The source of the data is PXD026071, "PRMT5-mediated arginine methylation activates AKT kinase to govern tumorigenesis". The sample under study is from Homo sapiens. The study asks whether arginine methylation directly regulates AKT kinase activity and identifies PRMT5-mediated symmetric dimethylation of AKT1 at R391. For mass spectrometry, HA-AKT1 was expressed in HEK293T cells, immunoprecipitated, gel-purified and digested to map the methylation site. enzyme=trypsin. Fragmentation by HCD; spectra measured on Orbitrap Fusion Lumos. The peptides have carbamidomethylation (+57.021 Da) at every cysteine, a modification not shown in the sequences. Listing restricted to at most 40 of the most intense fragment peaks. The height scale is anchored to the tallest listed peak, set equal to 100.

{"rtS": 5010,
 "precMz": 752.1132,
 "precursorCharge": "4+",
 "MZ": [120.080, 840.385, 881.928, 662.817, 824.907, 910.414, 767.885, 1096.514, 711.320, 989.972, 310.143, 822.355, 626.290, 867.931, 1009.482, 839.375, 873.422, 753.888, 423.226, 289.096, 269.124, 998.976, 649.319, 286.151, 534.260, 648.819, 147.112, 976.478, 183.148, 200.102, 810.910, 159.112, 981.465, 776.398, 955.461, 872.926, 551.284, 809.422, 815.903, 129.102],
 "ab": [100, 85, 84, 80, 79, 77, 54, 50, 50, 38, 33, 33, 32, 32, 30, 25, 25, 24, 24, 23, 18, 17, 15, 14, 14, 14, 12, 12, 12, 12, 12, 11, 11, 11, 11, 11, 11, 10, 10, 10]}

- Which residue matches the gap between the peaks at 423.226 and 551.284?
  Gap: 128.058 | Match: glutamine (Q) | Residue mass: 128.059

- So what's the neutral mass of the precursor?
  Result 3004.424 Da; calc: (m/z − 1.00728) × 4.

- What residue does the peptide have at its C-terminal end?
  That is lysine (K).

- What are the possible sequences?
  ERPQDVDQREAPLNNFSVAQCQLM[+31.9898]K
Certainty: probable

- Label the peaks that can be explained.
  147.112 (y1), 310.143 (y2), 423.226 (y3), 551.284 (y4), 711.320 (y5), 839.375 (y6), 910.414 (y7), 1009.482 (y8), 1096.514 (y9), 286.151 (b2), 626.290 (b5), 840.385 (b7), 662.817 (b11^2+), 767.885 (b13^2+), 824.907 (b14^2+), 881.928 (b15^2+), 955.461 (b16^2+), 998.976 (b17^2+), 129.102 (y1-18), 534.260 (y4-17), 822.355 (y6-17), 269.124 (b2-17), 815.903 (b14-18^2+), 872.926 (b15-18^2+), 873.422 (b15-17^2+), 989.972 (b17-18^2+), 200.102 (internal-AQ), 289.096 (internal-QC), 120.080 (imm(F))

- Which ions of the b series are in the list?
  b2, b5, b7, b11, b13, b14, b15, b16 and b17.